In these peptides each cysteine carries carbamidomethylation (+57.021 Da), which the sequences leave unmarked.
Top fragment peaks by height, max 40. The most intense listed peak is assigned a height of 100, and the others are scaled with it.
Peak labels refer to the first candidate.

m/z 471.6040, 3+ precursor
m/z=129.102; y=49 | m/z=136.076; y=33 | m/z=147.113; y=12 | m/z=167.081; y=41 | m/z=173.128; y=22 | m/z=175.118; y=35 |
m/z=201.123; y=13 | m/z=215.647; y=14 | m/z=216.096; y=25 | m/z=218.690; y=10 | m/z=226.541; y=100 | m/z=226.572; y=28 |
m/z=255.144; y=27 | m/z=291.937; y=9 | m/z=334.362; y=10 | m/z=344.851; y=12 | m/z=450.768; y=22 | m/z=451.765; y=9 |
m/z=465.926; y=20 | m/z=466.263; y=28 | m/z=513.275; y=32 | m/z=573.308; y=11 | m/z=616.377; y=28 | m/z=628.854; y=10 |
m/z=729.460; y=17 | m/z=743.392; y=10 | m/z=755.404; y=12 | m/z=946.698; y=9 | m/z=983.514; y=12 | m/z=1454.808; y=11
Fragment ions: y1 (175.118), y3^2+ (215.647), y7^2+ (450.768), y10^2+ (628.854), b4 (513.275), b6 (755.404), b8 (983.514), p-NH3^3+ (465.926), p-NH3^3+ isotope (466.263)
Proposed sequence: RLQDLELDRVR, probability 99%
Mods: none
Elemental formula: C59H105N21O19
Theoretical neutral mass: 1411.7896 Da
Cleavages seen: 5 of 10
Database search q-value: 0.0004
From protein: Uncharacterized protein (FOMPIDRAFT_1047580, S8EE71)
Residues: 178-188
Precursor neutral mass: 1411.790 Da
Order not shown by the fragments: L2-D4, L5-E6, L7-D8, R9-V10

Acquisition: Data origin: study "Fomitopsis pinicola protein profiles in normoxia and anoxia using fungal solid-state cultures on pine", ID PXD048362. Source organism: Fomitopsis pinicola. Proteins were proteolysed with trypsin. Note that the instrument was Orbitrap Exploris 480.